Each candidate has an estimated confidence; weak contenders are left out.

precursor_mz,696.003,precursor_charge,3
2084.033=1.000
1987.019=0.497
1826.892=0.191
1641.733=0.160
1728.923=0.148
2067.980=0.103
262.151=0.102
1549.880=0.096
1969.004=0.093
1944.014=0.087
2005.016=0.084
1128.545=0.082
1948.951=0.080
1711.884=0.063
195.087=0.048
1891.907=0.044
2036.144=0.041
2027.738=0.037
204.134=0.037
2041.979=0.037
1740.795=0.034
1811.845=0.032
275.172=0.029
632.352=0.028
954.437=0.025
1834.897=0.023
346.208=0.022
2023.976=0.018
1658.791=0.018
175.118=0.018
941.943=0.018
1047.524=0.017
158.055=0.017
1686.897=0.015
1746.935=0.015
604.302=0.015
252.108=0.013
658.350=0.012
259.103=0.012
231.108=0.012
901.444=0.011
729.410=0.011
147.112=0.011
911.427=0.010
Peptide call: HGGPADEERHVGDLGNVAAGK (90%)
Modified residues: none | Molecular formula: C86H136N30O31 | Bond coverage: 8 of 20 | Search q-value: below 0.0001
Peak labels: y1 147.112 | b2 195.087 | y2 204.134 | b3 252.108 | y3 275.172 | y4 346.208 | b19 2+ 941.943 | b16 1641.733 | b17 1740.795 | b18 1811.845 | y18 1834.897 | y19 1891.907 | y20 1948.951

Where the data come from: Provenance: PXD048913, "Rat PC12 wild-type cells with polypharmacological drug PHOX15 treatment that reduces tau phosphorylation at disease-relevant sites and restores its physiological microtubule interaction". Sample source (organism): Rattus norvegicus. Protease: trypsin. Instrument for these spectra: Q Exactive.